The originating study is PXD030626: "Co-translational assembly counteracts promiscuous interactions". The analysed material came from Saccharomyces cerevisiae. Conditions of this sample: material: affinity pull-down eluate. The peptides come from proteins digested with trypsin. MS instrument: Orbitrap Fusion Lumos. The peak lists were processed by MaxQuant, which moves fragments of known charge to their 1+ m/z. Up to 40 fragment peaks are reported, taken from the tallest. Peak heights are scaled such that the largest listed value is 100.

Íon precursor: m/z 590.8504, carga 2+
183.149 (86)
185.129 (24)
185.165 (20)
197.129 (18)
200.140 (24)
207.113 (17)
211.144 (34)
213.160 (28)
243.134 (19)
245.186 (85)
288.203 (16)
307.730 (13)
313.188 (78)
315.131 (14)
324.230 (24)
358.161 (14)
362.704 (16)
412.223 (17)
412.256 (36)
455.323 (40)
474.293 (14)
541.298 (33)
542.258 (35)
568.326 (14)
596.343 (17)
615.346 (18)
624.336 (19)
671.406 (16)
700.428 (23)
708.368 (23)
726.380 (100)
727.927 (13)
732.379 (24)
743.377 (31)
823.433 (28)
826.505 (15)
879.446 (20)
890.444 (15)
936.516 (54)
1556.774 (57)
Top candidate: AIQVEGQPIIL [near certain, 99%]
Chemical formula: C54H93N13O16; Calculated mass: 1179.6863 Da; Precursor mass error: -0.1 ppm; Intensity explained: 55%; Bond coverage: 7 of 10; Protein match: Acetyl-CoA carboxylase (ACC1, Q00955); Neutral mass: 1179.686 Da; Cleavage: one end was not made by the enzyme
Peak annotations:
- 183.149: internal PI-28
- 185.129: b_2
- 211.144: internal PI
- 245.186: y_2
- 313.188: b_3
- 315.131: internal EGQ
- 324.230: internal PII
- 412.256: b_4
- 455.323: y_4
- 541.298: b_5
- 708.368: b_7-18
- 726.380: b_7
- 823.433: b_8
- 936.516: b_9